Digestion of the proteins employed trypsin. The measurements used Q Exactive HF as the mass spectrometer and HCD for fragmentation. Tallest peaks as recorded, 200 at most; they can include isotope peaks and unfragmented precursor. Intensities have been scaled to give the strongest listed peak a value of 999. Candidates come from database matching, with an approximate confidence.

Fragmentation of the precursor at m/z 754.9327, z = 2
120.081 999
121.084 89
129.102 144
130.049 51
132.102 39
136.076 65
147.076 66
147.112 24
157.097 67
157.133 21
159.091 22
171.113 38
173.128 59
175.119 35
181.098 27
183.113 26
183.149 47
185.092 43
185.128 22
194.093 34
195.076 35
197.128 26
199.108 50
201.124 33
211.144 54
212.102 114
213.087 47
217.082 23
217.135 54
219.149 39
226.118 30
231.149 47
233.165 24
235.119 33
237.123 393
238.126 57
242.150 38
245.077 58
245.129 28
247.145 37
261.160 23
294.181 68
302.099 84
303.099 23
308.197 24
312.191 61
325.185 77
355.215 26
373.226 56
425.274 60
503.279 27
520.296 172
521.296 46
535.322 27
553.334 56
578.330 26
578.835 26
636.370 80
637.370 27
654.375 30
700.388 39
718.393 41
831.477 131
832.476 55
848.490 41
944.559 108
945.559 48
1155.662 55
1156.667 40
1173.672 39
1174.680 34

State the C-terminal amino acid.
A = alanine.

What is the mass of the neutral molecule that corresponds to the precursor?
Applying (m/z − 1.00728) × 2 yields 1507.851 Da.

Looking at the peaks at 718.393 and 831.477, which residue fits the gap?
Delta = 113.084; match: leucine or isoleucine (L/I) (residue mass 113.084).

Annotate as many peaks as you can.
237.123 (y(2)), 373.226 (b(3)), 520.296 (b(4)), 718.393 (b(6)), 831.477 (b(7)), 944.559 (b(8)), 1173.672 (b(10)), 355.215 (b(3)-H2O), 700.388 (b(6)-H2O), 1155.662 (b(10)-H2O), 578.330 (b(10)-H2O 2+), 171.113 (PT-CO internal), 173.128 (TV-CO internal), 181.098 (PT-H2O internal), 183.113 (TV-H2O internal), 199.108 (PT internal), 201.124 (TV internal), 217.135 (ML-CO internal), 219.149 (VF-CO internal), 233.165 (LF-CO internal), 242.150 (LQ internal), 245.129 (ML internal), 247.145 (VF internal), 261.160 (LF internal), 294.181 (PTL-H2O internal), 312.191 (PTL internal), 425.274 (PTLL internal), 553.334 (PTLLQ internal), 120.081 (imm(F)), 121.084 (imm(F) 13C), 238.126 (y(2) 13C), 521.296 (b(4) 13C), 578.835 (b(10)-H2O 2+ 13C), 832.476 (b(7) 13C), 945.559 (b(8) 13C), 1156.667 (b(10)-H2O 13C), 1174.680 (b(10) 13C)

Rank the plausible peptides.
KMLFPTLLQTVFA
Certainty: 0.99